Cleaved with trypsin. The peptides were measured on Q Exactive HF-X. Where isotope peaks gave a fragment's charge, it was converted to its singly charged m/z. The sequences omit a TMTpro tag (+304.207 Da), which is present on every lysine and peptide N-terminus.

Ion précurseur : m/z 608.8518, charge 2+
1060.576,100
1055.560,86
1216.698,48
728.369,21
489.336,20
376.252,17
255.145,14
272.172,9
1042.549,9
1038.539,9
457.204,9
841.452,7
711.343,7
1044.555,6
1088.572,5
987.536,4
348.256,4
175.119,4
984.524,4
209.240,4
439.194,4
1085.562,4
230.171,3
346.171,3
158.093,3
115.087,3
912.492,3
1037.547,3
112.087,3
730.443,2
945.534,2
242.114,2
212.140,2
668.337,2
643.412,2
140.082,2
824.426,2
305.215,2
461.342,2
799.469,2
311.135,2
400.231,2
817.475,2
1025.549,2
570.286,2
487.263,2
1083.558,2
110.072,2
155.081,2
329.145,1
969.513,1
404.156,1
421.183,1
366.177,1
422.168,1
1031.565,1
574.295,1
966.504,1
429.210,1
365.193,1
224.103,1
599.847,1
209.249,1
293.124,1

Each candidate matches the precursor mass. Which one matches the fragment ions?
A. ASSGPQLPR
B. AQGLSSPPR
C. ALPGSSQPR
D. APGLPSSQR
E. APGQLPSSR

C fits best.

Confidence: confident, 99%
Labelled peaks: y1 = 175.119 | y2 = 272.172 | y3 = 400.231 | y4 = 487.263 | y5 = 574.295 | y7 = 728.369 | y8 = 841.452 | b1 = 376.252 | b2 = 489.336 | b4 = 643.412 | b5 = 730.443 | b6 = 817.475 | b7 = 945.534 | y1-NH3 = 158.093 | y2-NH3 = 255.145 | y7-NH3 = 711.343 | y8-NH3 = 824.426 | b6-H2O = 799.469 | a1 = 348.256 | a2 = 461.342 | precursor-H2O++ = 599.847 | precursor = 1216.698 | PGS-H2O internal = 224.103 | PGS internal = 242.114 | PGSS internal = 329.145 | PGSSQ internal = 457.204 | immonium R-NH3 = 112.087 | intact tag = 305.215